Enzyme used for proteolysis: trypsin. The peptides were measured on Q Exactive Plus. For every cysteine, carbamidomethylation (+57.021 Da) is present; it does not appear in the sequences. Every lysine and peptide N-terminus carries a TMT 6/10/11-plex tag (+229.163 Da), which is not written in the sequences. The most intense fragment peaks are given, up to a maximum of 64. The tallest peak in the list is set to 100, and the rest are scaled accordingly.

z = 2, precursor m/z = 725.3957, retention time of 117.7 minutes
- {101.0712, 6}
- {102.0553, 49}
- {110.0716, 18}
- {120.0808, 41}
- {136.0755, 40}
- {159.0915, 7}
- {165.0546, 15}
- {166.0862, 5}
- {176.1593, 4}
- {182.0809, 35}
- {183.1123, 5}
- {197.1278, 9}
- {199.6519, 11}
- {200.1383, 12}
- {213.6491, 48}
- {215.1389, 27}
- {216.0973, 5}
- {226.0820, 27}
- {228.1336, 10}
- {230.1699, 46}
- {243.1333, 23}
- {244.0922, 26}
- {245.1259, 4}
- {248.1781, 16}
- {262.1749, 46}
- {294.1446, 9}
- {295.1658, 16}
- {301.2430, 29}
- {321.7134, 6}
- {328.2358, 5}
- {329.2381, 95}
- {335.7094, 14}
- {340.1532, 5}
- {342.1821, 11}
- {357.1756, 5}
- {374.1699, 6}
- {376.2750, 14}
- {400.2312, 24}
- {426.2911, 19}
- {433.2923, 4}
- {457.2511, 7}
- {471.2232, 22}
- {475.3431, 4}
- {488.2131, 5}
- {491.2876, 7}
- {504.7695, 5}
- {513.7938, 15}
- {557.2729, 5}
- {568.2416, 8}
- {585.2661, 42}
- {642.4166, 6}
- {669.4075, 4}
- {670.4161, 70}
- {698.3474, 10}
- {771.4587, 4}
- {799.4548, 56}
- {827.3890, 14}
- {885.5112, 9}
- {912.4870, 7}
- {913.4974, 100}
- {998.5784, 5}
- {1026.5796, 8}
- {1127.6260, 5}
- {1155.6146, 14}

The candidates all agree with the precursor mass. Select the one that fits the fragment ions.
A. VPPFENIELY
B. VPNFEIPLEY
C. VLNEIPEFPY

Answer: A, VPPFENIELY. b and y ions matched: 9 for A, 4 for B and 2 for C.

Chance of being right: 0.99
Marked peaks: 182.08 y1 +Y, 295.17 y2 +L, 329.24 b1 +V, 426.29 b2 +P, 670.42 b4 +PF, 799.45 b5 +E, 913.50 b6 +N, 1026.58 b7 +I, 1155.61 b8 +E, 301.24 a1, 642.42 a4, 771.46 a5, 1127.63 a8, 200.14 int NI-28, 215.14 int IE-28, 216.10 int EN-28, 226.08 int EN-18, 228.13 int NI, 243.13 int IE, 244.09 int EN, 245.13 int PF, 342.18 int PPF, 357.18 int ENI, 374.17 int PFE, 471.22 int PPFE, 488.21 int PFEN, 585.27 int PPFEN, 698.35 int PPFENI, 102.06 immonium E, 120.08 immonium F, 136.08 immonium Y, 230.17 tag ion